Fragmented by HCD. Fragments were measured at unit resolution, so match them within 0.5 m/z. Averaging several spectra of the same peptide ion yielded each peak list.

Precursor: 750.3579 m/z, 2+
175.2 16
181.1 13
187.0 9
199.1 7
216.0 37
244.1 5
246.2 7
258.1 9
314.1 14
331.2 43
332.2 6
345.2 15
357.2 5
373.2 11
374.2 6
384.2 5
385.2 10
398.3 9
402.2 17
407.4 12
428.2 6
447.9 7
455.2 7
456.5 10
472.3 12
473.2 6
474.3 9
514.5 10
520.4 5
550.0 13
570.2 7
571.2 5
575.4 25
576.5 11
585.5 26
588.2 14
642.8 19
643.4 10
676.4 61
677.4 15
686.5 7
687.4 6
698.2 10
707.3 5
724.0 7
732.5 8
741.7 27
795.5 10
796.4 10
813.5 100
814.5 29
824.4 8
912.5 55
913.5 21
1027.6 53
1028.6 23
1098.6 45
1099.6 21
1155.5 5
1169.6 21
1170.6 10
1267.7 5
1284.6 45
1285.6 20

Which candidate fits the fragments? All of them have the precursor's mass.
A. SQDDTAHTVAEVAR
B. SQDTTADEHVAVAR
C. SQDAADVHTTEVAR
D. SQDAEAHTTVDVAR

Option C.

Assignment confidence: 0.99
Matched peaks: 813.5 y7, 676.4 y6, 912.5 y8, 1027.6 y9, 1098.6 y10, 1284.6 y12, 331.2 b3, 216.0 b2, 814.5 y7 13C, 741.7 parent-H2O^2, 585.5 y11^2, 575.4 y5, 1028.6 y9 13C, 913.5 y8 13C, 1099.6 y10 13C, 1169.6 y11, 1285.6 y12 13C, 642.8 y12^2, 402.2 b4, 175.2 y1, 345.2 y3, 677.4 y6 13C, 314.1 b3-NH3, 588.2 b6, 550.0 y10^2, 407.4 y7^2, 576.5 y5 13C, 795.5 y7-H2O, 385.2 b4-NH3, 514.5 y9^2, 1170.6 y11 13C, 398.3 y7-H2O^2, 474.3 y4, 824.4 b8, 199.1 b2-NH3, 570.2 b6-H2O, 455.2 b5-H2O, 246.2 y2, 447.9 y8-H2O^2, 473.2 b5, 687.4 b7, 384.2 b4-H2O, 1267.7 y12-NH3, 1155.5 b11